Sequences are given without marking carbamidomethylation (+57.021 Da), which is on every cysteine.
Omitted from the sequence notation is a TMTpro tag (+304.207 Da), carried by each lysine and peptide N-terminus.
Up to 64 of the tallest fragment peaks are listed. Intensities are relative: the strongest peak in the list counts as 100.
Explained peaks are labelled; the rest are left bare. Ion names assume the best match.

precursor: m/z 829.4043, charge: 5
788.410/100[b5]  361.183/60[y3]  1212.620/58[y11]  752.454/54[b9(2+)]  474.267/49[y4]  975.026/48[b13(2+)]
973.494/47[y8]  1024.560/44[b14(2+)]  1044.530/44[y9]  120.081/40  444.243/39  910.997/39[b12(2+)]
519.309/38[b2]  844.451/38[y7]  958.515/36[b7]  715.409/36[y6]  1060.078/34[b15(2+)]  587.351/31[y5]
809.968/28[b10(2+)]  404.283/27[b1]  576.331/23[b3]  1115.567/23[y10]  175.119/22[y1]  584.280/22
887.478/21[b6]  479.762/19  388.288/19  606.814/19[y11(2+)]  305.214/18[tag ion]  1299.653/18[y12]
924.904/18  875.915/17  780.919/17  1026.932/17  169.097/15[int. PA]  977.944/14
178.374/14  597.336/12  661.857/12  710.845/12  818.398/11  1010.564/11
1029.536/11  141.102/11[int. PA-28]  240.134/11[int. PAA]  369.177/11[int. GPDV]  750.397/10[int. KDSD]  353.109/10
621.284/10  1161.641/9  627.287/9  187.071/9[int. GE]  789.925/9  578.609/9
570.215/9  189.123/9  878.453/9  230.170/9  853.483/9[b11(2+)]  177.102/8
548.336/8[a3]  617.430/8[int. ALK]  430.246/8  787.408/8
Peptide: VDGPDVALKDSDQVAQS(ph)DGEESPAAEEQLLGER (confidence 0.75); alternatively VDGPDVALKDSDQVAQSDGEES(ph)PAAEEQLLGER (confidence 0.25)
The site of the modification is ambiguous.
Taxon: Mus musculus; Precursor neutral mass: 4141.985 Da

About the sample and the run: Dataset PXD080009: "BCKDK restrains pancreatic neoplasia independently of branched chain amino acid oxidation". Sample origin: Mus musculus. Conditions of this sample: material: pancreas tissue; extract: phosphopeptide enrichment (Fe-NTA). Protein cleavage by trypsin. MS2 spectra: HCD, acquired on Orbitrap Fusion Lumos.